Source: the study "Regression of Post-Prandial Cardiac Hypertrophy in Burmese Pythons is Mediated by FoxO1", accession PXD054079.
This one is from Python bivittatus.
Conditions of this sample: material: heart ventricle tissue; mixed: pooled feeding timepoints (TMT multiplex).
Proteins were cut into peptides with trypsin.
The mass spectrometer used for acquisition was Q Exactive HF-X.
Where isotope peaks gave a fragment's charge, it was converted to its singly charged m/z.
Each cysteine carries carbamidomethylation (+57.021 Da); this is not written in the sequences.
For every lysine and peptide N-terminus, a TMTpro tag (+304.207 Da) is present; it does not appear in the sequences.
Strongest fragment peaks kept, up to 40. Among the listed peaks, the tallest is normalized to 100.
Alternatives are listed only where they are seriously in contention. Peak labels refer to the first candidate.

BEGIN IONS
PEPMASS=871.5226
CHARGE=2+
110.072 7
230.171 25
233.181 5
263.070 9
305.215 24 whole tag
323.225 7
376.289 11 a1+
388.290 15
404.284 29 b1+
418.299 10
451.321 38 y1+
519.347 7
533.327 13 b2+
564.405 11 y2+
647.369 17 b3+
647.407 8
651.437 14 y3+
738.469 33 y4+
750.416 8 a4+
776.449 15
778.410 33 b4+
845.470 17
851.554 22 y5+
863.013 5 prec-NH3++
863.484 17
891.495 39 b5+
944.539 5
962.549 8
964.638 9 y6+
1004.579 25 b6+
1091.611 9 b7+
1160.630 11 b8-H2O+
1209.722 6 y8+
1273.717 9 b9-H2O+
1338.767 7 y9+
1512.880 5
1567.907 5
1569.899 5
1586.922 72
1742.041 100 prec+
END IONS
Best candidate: VENMIISSIK (0.99)
Modifications: only the fixed ones
Explained intensity: 66%
Backbone bonds with an ion: 9 of 9
Species: Python bivittatus
Neutral mass: 1741.031 Da
Stretches of unproven order: none